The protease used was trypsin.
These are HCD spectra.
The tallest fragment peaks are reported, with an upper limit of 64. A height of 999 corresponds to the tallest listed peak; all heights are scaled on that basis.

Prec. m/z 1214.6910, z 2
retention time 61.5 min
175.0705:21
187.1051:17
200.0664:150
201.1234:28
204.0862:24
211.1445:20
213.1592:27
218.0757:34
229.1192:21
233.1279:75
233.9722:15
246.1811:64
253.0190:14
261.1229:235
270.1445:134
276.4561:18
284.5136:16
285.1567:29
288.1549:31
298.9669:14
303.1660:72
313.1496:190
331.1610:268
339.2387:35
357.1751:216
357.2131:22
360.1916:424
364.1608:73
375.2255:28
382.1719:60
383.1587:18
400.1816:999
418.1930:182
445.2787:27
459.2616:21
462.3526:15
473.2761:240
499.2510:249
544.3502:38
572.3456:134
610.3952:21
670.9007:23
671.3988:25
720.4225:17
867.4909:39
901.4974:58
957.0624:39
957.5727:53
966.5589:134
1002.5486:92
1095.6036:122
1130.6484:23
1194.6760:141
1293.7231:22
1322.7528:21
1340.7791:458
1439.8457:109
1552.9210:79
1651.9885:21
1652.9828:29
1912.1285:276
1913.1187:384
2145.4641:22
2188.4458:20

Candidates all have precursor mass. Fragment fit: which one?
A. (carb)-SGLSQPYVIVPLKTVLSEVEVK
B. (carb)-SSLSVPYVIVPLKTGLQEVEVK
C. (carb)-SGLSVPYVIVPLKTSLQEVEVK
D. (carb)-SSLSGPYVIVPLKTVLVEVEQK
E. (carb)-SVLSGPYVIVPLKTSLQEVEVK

B, (carb)-SSLSVPYVIVPLKTGLQEVEVK.

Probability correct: 0.99
Fragment annotation: 400.18 (b4-H2O), 1340.78 (y12), 360.19 (int(VPY)), 1913.12 (y17 13C), 1912.13 (y17), 331.16 (b3), 499.25 (b5-H2O), 473.28 (int(PYVI)), 261.12 (int(PY)), 357.18 (int(QEV)), 313.15 (b3-H2O), 418.19 (b4), 200.07 (b2-H2O), 572.35 (int(PYVIV)), 270.14 (int(SLS-H2O)), 1439.85 (y13), 1002.55 (y9), 1552.92 (y14), 233.13 (int(PY-CO)), 303.17 (a3), 246.18 (y2), 901.50 (y8), 339.24 (int(PLK)), 218.08 (b2), 288.15 (int(SLS)), 1652.98 (y15 13C), 201.12 (int(SL)), 375.23 (y3), 213.16 (int(VI)), 671.40 (y12²⁺ 13C), 1130.65 (y10), 670.90 (y12²⁺), 357.21 (y3-H2O), 229.12 (int(EV)), 1651.99 (y15), 1322.75 (y12-H2O), 459.26 (int(VPYV)), 610.40 (int(PLKTGL)), 211.14 (int(PL)), 720.42 (y13²⁺)